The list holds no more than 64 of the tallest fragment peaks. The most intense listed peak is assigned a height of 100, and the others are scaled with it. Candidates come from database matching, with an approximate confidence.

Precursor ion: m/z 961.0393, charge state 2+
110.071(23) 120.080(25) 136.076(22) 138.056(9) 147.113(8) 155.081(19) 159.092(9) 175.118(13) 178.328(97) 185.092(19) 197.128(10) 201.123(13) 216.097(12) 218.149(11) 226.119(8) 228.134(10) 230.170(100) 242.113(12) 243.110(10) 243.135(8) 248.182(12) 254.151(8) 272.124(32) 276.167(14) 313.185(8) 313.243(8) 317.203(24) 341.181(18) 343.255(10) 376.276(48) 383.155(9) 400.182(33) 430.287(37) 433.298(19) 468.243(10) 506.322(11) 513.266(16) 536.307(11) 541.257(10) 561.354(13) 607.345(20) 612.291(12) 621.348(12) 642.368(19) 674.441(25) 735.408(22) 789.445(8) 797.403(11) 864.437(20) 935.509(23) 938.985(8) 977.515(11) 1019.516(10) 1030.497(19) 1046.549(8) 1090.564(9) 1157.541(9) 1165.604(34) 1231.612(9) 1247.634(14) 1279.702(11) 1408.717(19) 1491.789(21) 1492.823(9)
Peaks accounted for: 376.28 [y1], 433.30 [y2], 561.35 [y3], 674.44 [y4], 1279.70 [y9], 1491.79 [y11], 317.20 [b1], 430.29 [b2], 642.37 [b4], 789.45 [b5], 1019.52 [b7], 1247.63 [b9], 120.08 [imm. F], 230.17 [intact tag]
Top hit: (+229.16)-SLPDFTELDLQGK(+229.16)
Chance of being right: 99%
Modifications: a TMT 6/10/11-plex tag on the N-terminus and a TMT 6/10/11-plex tag on K13
Formula: C81[13C]8H143N17[15N]2O27
Error: +1.6 ppm
Share of listed intensity explained: 32%
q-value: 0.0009
From protein: MHC class II regulatory factor RFX1 (RFX1, P22670)
Residues: 582-594
Organism: Homo sapiens
Measured neutral mass: 1920.064 Da

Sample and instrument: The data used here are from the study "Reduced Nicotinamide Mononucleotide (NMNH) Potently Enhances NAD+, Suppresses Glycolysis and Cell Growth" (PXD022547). This one is from Homo sapiens. Conditions of this sample: material: cultured cells. Proteins were subjected to digestion with trypsin. Spectra were recorded on Orbitrap Fusion Lumos using HCD fragmentation.